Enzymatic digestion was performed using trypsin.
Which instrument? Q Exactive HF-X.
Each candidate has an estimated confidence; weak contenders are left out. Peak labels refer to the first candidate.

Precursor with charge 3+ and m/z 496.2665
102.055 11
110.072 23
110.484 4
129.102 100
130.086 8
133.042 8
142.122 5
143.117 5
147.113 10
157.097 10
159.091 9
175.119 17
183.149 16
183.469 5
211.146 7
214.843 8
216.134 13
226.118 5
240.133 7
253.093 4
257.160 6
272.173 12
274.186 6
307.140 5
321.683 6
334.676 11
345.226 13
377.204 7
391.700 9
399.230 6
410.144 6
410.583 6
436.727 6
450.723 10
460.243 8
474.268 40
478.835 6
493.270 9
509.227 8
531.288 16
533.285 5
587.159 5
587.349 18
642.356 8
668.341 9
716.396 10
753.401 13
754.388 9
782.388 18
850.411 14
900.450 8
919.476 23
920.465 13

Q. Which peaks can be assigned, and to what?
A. 474.27 is y4 | 587.35 is y5 | 175.12 is y1 | 345.23 is y3 | 753.40 is b6-H2O | 102.06 is immonium E | 450.72 is b7 2+ | 716.40 is y6 | 754.39 is b6-NH3 | 642.36 is b5 | 900.45 is b7 | 377.20 is b6-H2O 2+ | 321.68 is b5 2+ | 257.16 is y2-NH3 | 399.23 is b3 | 274.19 is y2

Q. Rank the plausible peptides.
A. LREKDEEIEAVR
How sure: 0.99
Competing matches: n/a

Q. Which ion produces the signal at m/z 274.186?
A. m/z: 274.186 | Ion: y2 | Description: the last 2 residues (VR), charge 1+

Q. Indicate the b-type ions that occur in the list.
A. b3, b5 and b7.